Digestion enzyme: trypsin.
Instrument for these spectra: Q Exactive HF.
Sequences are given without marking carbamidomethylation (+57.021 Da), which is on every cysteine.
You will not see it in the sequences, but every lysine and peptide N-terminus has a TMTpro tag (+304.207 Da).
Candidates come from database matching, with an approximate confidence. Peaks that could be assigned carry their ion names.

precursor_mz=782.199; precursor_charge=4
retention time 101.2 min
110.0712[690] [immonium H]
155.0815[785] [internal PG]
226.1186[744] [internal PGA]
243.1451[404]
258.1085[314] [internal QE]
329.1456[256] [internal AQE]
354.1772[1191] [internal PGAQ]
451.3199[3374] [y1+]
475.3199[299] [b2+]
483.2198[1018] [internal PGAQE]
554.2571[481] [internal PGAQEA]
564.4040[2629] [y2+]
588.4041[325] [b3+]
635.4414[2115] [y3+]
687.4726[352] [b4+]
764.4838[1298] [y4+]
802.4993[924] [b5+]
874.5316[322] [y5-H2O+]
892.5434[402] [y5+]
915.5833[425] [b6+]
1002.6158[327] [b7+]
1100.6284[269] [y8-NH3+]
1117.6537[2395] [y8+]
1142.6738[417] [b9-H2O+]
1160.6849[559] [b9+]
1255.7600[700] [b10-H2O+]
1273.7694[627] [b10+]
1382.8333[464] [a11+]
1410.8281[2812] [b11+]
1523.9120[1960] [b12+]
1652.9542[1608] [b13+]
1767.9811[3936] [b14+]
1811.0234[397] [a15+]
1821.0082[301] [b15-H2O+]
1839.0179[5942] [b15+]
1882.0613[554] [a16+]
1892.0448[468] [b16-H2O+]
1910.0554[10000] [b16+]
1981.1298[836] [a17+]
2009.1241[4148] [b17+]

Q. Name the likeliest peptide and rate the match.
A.
* AVLVDLSGTLHIEDAAVPGAQEALK (high, 99%)

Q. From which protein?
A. Haloacid dehalogenase-like hydrolase domain-containing protein 2 (Hdhd2, Q6AYR6), residues 9 to 33; it is shared, with other genes numbering 1.